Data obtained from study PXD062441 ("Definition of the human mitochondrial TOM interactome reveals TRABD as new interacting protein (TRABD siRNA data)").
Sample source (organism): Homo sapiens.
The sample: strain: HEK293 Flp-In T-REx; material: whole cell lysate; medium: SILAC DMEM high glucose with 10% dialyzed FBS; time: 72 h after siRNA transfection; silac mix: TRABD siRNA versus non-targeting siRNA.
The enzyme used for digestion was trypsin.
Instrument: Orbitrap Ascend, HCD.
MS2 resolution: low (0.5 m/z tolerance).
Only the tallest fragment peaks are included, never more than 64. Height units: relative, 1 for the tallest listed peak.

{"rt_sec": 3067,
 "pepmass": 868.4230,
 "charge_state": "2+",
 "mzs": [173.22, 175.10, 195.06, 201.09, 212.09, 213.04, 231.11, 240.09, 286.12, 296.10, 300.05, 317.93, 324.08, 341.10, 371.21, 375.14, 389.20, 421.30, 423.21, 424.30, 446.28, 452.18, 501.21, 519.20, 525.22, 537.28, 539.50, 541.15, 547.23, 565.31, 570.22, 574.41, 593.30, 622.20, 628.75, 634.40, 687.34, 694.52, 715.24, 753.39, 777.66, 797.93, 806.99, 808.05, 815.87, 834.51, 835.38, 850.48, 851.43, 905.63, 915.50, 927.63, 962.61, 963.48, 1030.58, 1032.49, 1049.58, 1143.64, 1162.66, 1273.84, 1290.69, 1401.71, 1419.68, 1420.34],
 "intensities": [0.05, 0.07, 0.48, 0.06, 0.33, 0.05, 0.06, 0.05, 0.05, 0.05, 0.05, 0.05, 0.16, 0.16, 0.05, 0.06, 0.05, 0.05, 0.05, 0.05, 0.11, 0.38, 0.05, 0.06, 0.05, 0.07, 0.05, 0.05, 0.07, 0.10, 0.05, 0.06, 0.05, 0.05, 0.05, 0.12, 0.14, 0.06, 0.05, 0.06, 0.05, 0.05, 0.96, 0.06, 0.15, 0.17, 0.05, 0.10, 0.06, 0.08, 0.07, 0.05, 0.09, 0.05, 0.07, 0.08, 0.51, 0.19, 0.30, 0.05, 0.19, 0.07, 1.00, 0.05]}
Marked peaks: 175.10 = y1; 375.14 = y3; 834.51 = y7; 962.61 = y8; 1049.58 = y9; 1162.66 = y10; 1419.68 = y12; 286.12 = y2-H2O; 1401.71 = y12-H2O; 300.05 = b2-NH3; 446.28 = y4 or b3; 687.34 = b5 or y6; 1290.69 = y11 or b10; 835.38 = y7 13C; 963.48 = y8 13C
Best candidate: (+57.02)-QMEQISQFLQAAER
Certainty: tentative, 55%
Not ruled out: QM(+57.02)EQISQFLQAAER (doubtful, 20%)
Positional isomers that this scan does not fully resolve.